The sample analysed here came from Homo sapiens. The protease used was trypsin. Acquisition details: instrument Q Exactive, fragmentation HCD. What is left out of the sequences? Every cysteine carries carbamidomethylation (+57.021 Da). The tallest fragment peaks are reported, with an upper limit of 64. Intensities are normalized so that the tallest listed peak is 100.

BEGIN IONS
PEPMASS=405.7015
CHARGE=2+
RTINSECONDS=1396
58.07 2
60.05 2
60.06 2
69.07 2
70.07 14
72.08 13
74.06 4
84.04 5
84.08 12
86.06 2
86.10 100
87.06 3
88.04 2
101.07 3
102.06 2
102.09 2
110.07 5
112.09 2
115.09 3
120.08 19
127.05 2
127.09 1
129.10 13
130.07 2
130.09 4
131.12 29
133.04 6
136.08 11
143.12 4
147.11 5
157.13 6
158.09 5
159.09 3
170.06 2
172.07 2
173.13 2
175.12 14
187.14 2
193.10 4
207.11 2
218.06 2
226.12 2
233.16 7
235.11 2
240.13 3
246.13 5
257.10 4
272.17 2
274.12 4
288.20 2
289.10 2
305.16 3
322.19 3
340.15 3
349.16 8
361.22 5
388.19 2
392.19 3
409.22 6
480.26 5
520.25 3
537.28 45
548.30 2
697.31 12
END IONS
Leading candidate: LCGASFR [99%]
Chemical formula: C34H55N11O10S | Theoretical neutral mass: 809.3854 Da | Error: +3.7 ppm | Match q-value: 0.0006 | From protein: Transcription factor E4F1 (E4F1, Q66K89) | Position in protein: 224-230
Labelled peaks:
175.12	y1
322.19	y2
409.22	y3
480.26	y4
537.28	y5
697.31	y6
349.16	y6 2+
274.12	b2
158.09	y1-NH3
305.16	y2-NH3
392.19	y3-NH3
520.25	y5-NH3
340.15	y6-H2O 2+
246.13	a2
207.11	internal-SF-CO
218.06	internal-CG
235.11	internal-SF
289.10	internal-CGA
60.05	imm(S)
86.10	imm(L/I)
112.09	imm(R-NH3)
120.08	imm(F)
133.04	imm(C(cam))